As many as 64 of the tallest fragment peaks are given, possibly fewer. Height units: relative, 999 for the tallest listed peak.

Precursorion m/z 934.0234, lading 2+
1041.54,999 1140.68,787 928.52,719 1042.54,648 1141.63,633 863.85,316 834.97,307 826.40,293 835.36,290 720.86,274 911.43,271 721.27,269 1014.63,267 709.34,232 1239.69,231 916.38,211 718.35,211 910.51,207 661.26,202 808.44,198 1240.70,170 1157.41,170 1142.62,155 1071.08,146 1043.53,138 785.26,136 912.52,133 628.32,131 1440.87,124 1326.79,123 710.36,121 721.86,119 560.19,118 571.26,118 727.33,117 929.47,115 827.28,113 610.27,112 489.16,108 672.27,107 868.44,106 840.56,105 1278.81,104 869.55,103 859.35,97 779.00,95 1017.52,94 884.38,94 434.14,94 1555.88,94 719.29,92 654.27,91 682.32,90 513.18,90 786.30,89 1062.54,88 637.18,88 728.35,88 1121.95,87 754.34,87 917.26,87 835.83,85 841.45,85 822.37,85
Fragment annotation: 434.14 -> y4; 571.26 -> y5 +H; 718.35 -> y6 +F; 928.52 -> y8 +PI; 1041.54 -> y9 +L; 1140.68 -> y10 +V; 1239.69 -> y11 +V; 1326.79 -> y12 +S; 1440.87 -> y14 +GG; 720.86 -> y14²⁺; 1555.88 -> y15 +D; 834.97 -> y16²⁺ +L; 628.32 -> b7; 727.33 -> b8 +V; 826.40 -> b9 +V; 910.51 -> y8-H2O; 911.43 -> y8-NH3; 610.27 -> b7-H2O; 709.34 -> b8-H2O; 808.44 -> b9-H2O; 1278.81 -> b13-H2O; 710.36 -> b8-H2O+i; 719.29 -> y6+i; 827.28 -> b9+i; 912.52 -> y8-NH3+i; 929.47 -> y8+i; 1042.54 -> y9+i; 1141.63 -> y10+i; 1240.70 -> y11+i
ID: VVLDGGSVVLPIFHSTAR (confidence 99%)
PTMs: none; Molecular formula: C85H139N23O24; Intensity explained: 63%; Bond coverage: 11 of 17; Order not shown by the fragments: P11-I12, S15-R18

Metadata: The sample analysed here came from Rhizobium cf. leguminosarum. Conditions of this sample: material: whole cell lysate; treatment: sulfoquinovose. Enzyme used for proteolysis: trypsin. Spectra were acquired by CID fragmentation; the instrument was LTQ Orbitrap Elite. The fragment scans are low resolution (about ±0.5 m/z).